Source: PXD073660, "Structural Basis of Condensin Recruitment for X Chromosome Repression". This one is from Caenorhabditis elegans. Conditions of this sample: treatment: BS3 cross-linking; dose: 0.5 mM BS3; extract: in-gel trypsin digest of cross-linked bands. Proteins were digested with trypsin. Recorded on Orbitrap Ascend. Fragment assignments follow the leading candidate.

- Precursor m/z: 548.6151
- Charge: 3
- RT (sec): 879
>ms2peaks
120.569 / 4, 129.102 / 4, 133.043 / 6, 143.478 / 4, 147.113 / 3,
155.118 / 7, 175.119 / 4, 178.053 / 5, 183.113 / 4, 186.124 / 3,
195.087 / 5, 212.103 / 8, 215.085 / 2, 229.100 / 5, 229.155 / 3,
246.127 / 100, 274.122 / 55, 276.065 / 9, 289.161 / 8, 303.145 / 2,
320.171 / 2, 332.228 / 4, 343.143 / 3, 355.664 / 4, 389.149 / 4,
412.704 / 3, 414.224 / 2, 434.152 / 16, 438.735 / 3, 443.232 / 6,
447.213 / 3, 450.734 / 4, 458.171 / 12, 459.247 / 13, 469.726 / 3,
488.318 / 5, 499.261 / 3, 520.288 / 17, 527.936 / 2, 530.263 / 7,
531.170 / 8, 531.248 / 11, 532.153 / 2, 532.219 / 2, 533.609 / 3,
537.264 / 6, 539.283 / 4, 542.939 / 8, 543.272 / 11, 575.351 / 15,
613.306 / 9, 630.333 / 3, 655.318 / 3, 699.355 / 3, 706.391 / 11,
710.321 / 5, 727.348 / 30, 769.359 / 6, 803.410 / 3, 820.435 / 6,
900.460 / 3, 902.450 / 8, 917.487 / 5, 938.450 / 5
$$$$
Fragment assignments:
| m/z | ion |
|---|---|
| 147.11 | y1 +K |
| 332.23 | y2 +K[+57.0215] |
| 488.32 | y4 +GV |
| 575.35 | y5 +S |
| 706.39 | y6 +M |
| 820.44 | y7 +N |
| 917.49 | y8 +P |
| 459.25 | y8²⁺ |
| 499.26 | b4 |
| 613.31 | b5 +N |
| 727.35 | b6 +N |
| 412.70 | b7²⁺ +P |
| 938.45 | b8 +N |
| 469.73 | b8²⁺ |
| 129.10 | y1-H2O |
| 803.41 | y7-NH3 |
| 900.46 | y8-NH3 |
| 450.73 | y8-NH3²⁺ |
| 710.32 | b6-NH3 |
| 355.66 | b6-NH3²⁺ |
| 699.36 | a6 |
| 542.94 | parent-NH3³⁺ |
| 343.14 | internal PNM |
| 543.27 | parent-NH3³⁺ 13C |
Rank 1: IRNDNNPNMSGVK[+57.0215]K (confidence 90%)
Modifications: carbamidomethylation on K13 | Chemical formula: C66H114N24O23S | Theoretical neutral mass: 1642.8209 Da | Intensity explained: 31% | Cleavages seen: 9 of 13 | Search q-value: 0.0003 | From protein: Chromosome condensation protein dpy-27 (dpy-27, P48996) | Position in protein: 771-784 | Order taken from the database: I1-D4, G11-V12